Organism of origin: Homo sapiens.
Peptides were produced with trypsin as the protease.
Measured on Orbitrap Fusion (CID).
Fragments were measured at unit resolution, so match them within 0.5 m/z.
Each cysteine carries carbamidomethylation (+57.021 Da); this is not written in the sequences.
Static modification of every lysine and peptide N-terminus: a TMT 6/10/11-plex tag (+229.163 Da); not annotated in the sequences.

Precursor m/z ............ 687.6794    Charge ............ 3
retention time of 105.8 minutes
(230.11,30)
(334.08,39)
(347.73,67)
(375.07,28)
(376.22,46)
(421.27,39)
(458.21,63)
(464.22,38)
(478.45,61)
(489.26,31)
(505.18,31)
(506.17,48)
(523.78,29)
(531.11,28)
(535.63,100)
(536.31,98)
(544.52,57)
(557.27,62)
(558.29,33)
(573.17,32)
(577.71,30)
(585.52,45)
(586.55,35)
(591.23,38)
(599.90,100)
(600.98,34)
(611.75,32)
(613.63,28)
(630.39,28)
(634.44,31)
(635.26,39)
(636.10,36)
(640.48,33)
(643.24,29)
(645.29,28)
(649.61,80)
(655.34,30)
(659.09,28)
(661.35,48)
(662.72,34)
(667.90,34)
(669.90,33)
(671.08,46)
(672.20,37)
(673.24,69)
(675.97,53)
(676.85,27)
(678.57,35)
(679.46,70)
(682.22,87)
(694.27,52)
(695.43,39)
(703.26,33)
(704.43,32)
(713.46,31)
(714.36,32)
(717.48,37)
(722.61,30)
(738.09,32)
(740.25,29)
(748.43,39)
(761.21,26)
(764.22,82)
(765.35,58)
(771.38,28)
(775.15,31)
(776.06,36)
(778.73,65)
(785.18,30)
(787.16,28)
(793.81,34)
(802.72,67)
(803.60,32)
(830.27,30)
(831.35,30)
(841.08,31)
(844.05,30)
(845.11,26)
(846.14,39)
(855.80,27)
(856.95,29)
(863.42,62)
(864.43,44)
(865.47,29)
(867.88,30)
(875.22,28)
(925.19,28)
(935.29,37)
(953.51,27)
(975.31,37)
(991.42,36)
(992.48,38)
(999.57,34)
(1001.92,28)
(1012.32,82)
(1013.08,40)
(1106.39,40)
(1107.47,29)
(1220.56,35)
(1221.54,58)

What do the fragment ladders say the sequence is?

The 3+ precursor at m/z 687.6794 corresponds to a neutral mass of 2060.016 Da.

y series, C-terminal residue first, counted from water plus a proton (19.018):
y ion 375.07: +356.05 = an open gap
y ion 506.17: +131.10 = M
y ion 635.26: +129.09 = E
y ion 764.22: +128.96 = E
y ion 863.42: +99.20 = V
y ion 991.42: +128.00 = Q
y ion 1106.39: +114.97 = D
y ion 1220.56: +114.17 = N
What remains between the final y ion and the whole peptide (MH+)? 840.46 = an open gap

b ladder, read from the N-terminal end, beginning with a proton (1.007):
b2 458.21: +457.20 = a mass that would fit D + L/I, or E + V, or M + P, or N + N, after taking off the terminal +229.16
b3 557.27: +99.06 = V
b4 694.27: +137.00 = H

From b 694.27, y 1220.56 and the neutral mass: 147.20 = F

Sequence with mass gaps: <457.20>VHFNDQVEEM<356.05>.

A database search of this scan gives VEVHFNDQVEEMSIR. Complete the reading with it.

457.20: (+229.16)-VE, 457.274 by calculation
356.05: SIR, 356.217 by calculation
Its calculated mass is 2060.020 Da, and the precursor gives 2060.016.

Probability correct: 0.99
Explained peaks: 347.73 -> b4++, 375.07 -> y3, 421.27 -> b5++, 458.21 -> b2, 506.17 -> y4, 557.27 -> b3, 599.90 -> b8++, 635.26 -> y5, 694.27 -> b4, 764.22 -> y6, 844.05 -> b12++, 863.42 -> y7, 864.43 -> y7 iso1, 991.42 -> y8, 1106.39 -> y9, 1107.47 -> y9 iso1, 1220.56 -> y10